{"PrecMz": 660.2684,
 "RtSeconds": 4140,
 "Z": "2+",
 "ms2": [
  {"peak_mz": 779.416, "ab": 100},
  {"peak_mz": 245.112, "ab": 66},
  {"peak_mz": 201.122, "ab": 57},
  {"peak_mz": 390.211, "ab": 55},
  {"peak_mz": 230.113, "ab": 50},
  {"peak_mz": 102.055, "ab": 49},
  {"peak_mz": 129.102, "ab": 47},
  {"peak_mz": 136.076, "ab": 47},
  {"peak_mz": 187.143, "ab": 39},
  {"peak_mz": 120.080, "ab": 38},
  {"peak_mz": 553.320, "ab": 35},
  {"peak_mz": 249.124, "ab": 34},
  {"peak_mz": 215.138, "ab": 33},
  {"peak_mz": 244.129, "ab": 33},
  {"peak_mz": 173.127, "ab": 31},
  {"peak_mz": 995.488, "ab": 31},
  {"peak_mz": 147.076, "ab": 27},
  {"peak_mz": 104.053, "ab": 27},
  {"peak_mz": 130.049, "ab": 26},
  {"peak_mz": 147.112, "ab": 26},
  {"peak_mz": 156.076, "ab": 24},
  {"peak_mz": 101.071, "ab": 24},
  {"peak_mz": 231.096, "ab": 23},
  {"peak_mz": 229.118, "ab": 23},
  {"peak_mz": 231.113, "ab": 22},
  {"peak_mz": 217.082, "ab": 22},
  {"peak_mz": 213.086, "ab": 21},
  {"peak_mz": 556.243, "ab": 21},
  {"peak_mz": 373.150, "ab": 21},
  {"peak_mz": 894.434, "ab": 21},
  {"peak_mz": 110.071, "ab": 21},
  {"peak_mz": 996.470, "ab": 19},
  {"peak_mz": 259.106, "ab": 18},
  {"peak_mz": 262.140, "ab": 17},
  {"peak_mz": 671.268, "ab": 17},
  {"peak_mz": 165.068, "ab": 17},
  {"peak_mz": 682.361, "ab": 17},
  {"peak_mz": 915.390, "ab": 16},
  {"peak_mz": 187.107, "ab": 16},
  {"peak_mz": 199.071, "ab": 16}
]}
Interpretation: M(ox)QEMLDYMDK (fairly high) / MQEM(ox)LDYMDK (very low)
Modified residues: oxidation on M1
Molecular formula: C54H86N12O20S3
Monoisotopic mass: 1318.5243 Da
Precursor mass error: -1.6 ppm
Intensity explained: 31%
Observed mass: 1318.522 Da
Stretches of unproven order: M1-E3, M4-L5, Y7-M8
Fragment ions for the leading candidate: 101.07 [immonium Q], 102.06 [immonium E], 104.05 [immonium M], 129.10 [y1-H2O], 136.08 [immonium Y], 147.11 [y1], 244.13 [y2-H2O], 245.11 [y2-NH3], 262.14 [y2], 556.24 [y4], 671.27 [y5], 915.39 [y7]

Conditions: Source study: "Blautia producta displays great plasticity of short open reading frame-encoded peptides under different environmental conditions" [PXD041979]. Sample source (organism): Blautia producta ATCC 27340 = DSM 2950. Peptides were produced with trypsin as the protease. Note that fragmentation was by HCD.